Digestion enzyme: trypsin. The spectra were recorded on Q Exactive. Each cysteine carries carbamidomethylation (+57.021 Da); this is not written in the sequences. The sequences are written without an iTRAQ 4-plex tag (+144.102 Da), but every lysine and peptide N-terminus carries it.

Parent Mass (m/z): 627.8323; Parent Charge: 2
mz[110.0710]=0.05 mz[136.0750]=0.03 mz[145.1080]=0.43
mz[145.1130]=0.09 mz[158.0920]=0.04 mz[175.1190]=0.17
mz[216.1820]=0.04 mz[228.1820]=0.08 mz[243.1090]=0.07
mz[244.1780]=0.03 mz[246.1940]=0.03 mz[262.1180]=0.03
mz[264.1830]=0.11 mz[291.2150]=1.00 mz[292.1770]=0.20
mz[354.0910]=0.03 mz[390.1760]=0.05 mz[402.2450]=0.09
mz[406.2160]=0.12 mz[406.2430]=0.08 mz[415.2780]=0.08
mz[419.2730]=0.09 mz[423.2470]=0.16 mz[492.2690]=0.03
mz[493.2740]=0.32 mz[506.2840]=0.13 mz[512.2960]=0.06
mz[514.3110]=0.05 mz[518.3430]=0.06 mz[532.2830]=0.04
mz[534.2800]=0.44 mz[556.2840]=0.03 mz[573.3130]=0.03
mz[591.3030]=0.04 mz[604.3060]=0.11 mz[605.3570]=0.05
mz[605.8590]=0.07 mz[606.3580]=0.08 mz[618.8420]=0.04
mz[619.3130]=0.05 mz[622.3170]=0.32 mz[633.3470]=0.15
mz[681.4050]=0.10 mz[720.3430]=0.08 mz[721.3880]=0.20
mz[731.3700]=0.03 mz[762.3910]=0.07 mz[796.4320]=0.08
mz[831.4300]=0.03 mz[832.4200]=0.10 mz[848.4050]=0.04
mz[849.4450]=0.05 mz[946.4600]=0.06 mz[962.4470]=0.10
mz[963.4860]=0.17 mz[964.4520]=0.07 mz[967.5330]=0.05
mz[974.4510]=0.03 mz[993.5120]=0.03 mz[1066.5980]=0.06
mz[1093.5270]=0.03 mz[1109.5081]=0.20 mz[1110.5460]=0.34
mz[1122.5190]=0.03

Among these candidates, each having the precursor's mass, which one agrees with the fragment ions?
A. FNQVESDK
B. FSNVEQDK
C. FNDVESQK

A fits best. b and y ions matched to peaks: 12 for A, 5 for B and 7 for C.

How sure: 0.99
Assigned peaks:
ion	m/z
cleaved tag	145.11
int. NQ	243.11
a1	264.18
y1	291.22
b1	292.18
y2	406.24
y3	493.27
a3	506.28
b3	534.28
y4-H2O	604.31
a4	605.36
precursor-NH3^2+	619.31
y4	622.32
b4	633.35
y5	721.39
b5	762.39
y6-H2O	831.43
y6-NH3	832.42
y6	849.45
y7-NH3	946.46
y7	963.49
b7	964.45